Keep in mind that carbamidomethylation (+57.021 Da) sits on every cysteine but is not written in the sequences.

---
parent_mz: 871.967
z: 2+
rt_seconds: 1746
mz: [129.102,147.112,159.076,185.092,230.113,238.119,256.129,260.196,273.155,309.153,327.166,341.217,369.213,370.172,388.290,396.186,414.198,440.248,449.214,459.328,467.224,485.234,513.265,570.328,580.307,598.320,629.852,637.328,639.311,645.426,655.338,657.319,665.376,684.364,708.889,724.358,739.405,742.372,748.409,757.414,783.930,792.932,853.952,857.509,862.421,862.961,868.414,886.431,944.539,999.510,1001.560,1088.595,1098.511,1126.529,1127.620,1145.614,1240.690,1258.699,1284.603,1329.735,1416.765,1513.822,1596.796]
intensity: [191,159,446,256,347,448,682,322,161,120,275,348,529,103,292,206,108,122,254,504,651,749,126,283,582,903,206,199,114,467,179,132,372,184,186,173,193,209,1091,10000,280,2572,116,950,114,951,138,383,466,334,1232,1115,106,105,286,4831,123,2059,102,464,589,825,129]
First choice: SAAPSALGSGSPDSVAKLK
Confidence in the match: 99%
Modified residues: none
Chemical formula: C74H127N21O27
Calculated mass: 1741.9210 Da
Intensity explained: 93%
Bonds covered: 15 of 18
Neutral mass: 1741.919 Da
Residues the ladder does not order: S1-A2, P12-D13, S14-V15
Annotation: 757.414 (y16 2+) | 1145.614 (y12) | 792.932 (y17 2+) | 1258.699 (y13) | 1001.560 (y10) | 1088.595 (y11) | 748.409 (y16-H2O 2+) | 862.961 (p-H2O 2+) | 857.509 (y8) | 598.320 (b7) | 1513.822 (y16) | 485.234 (b6) | 256.129 (internal-APS) | 467.224 (b6-H2O) | 1416.765 (y15) | 580.307 (b7-H2O) | 369.213 (internal-PSAL) | 459.328 (y4) | 645.426 (y6) | 944.539 (y9) | 1329.735 (y14) | 238.119 (internal-APS-H2O) | 159.076 (b2) | 886.431 (b11) | 665.376 (y14 2+) | 230.113 (b3) | 260.196 (y2) | 388.290 (y3) | 570.328 (a7) | 783.930 (y17-H2O 2+) | 327.166 (b4) | 185.092 (internal-PS) | 742.372 (b9) | 396.186 (b5-H2O) | 629.852 (y13 2+) | 637.328 (b8-H2O) | 129.102 (y1-H2O) | 708.889 (y15 2+) | 655.338 (b8) | 724.358 (b9-H2O) | 147.112 (y1) | 868.414 (b11-H2O) | 513.265 (internal-PSALGS) | 1240.690 (y13-H2O) | 309.153 (b4-H2O) | 414.198 (b5) | 1098.511 (b13) | 1284.603 (b15)

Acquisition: Experimental condition: run type: standard. Frag. method: HCD. No biological sample was used; the peptides were synthesised.